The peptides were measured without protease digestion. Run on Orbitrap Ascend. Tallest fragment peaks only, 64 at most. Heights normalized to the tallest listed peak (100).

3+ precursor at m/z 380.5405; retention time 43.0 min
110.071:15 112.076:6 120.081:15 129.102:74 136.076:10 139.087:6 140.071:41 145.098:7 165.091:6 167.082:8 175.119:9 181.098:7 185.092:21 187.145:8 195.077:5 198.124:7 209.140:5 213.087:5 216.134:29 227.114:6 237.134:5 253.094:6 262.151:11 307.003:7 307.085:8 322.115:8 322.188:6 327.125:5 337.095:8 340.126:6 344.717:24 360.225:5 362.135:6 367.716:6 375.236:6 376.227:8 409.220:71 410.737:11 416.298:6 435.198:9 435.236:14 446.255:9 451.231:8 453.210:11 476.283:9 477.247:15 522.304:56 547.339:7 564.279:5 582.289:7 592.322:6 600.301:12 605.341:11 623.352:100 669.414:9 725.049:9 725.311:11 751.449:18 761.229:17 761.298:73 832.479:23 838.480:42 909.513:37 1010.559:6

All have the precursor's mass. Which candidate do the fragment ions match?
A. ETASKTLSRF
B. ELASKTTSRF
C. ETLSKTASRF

The peptide is ETASKTLSRF (A). b and y ions that find a matching peak: 9 for A, 3 for B and 4 for C.

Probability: 99%
Matched peaks:
immonium F: 120.081
int SK-H2O: 198.124
b2-H2O: 213.087
int SK: 216.134
y2: 322.188
y6-NH3 2+: 367.716
y6 2+: 376.227
y3: 409.220
y7-H2O 2+: 410.737
y8-H2O 2+: 446.255
y4: 522.304
b6-H2O: 600.301
y5-H2O: 605.341
y5: 623.352
y6: 751.449
y7: 838.480
y8: 909.513
y9: 1010.559